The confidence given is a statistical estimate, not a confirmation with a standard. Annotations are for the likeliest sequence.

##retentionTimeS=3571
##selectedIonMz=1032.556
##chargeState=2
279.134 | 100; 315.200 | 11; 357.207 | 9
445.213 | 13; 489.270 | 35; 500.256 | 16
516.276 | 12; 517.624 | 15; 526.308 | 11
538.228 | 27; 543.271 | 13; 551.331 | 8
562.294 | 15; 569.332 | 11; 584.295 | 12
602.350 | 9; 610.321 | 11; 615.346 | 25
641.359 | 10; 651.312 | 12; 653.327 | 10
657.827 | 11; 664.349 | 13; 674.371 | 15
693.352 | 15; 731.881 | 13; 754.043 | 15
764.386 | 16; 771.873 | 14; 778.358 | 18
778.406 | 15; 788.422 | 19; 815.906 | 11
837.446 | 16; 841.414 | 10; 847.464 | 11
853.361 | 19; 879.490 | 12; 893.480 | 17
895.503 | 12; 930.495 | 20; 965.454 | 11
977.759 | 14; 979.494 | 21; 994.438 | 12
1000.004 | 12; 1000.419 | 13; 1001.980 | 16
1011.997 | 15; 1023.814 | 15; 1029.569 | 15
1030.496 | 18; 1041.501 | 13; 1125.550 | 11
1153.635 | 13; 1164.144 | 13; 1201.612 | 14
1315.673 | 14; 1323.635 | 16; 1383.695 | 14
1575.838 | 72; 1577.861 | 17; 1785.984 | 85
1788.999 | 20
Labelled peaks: y2 +PY at 279.134, y4 +PI at 489.270, y5 +L at 602.350, y10 at 1153.635, b3 +KVS at 315.200, b6 +PGD at 584.295, b13 at 1315.673, b14²⁺ +F at 731.881, b15 +L at 1575.838, b15²⁺ at 788.422, b17 +PI at 1785.984, b17²⁺ at 893.480
Match: KVSPGDVVEFSGIFLPIPY
Match probability: 0.85
Other possibilities: something unlisted, probability 0.15
Modifications: none; Elemental formula: C100H150N20O27; Calculated mass: 2063.0979 Da; Backbone bonds with an ion: 7 of 18; Taxon: Arabidopsis thaliana

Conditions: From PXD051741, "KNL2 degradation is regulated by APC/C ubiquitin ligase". The sample originates from Arabidopsis thaliana. Experimental condition: extract: IgG bead affinity purification, in-gel tryptic digest. The peptides result from digestion with trypsin. The mass spectrometer used for acquisition was maXis.